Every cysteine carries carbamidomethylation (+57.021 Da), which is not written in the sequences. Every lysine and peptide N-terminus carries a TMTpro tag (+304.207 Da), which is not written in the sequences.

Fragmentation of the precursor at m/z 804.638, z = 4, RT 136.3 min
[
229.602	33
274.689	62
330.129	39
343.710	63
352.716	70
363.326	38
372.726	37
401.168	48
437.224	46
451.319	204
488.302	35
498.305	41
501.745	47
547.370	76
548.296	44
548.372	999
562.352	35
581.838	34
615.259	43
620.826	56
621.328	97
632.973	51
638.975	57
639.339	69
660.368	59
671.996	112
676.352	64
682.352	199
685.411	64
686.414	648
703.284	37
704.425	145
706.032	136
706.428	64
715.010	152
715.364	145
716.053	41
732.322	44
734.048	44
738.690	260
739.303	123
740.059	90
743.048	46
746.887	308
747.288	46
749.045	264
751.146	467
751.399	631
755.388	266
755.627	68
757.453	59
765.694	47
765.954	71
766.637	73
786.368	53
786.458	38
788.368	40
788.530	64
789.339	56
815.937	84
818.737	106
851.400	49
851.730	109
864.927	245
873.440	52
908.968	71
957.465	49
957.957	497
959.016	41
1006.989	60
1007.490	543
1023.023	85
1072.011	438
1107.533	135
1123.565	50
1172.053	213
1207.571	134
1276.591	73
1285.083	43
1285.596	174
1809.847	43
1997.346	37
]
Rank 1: SSKAS(ph)LGS(ph)LEGEVEAEASS(ph)PK
ID confidence: low
Not ruled out: SS(ph)KASLGS(ph)LEGEVEAEASS(ph)PK [very low]; S(ph)SKASLGS(ph)LEGEVEAEASS(ph)PK [very low]; SS(ph)KAS(ph)LGSLEGEVEAEASS(ph)PK [very low]
Positional isomers that this scan does not fully resolve.
Source protein: AHNAK nucleoprotein (Ahnak, E9Q616)
Measured neutral mass: 3214.523 Da
Fragment matches (first sequence): y2++ at 274.689, internal EAE at 330.129, y4-H3PO4++ at 352.716, internal EAEA at 401.168, y5++ at 437.224, y1+ at 451.319, y6++ at 501.745, y2+ at 548.372, b7++ at 660.368, y4-H3PO4+ at 704.425, y3+ at 715.364, b10-H3PO4++ at 815.937, b10++ at 864.927, y5+ at 873.440, b12-H3PO4++ at 908.968, b12++ at 957.957, b13++ at 1007.490, b14-H3PO4++ at 1023.023, b14++ at 1072.011, b15++ at 1107.533, b16++ at 1172.053, b17++ at 1207.571, b19-H3PO4++ at 1285.596

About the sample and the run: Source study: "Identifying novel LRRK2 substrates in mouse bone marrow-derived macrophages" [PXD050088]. The sample comes from Mus musculus. The sample: material: bone marrow-derived macrophages. Proteolysis was carried out with trypsin. Instrument: Orbitrap Eclipse (fragmentation by CID).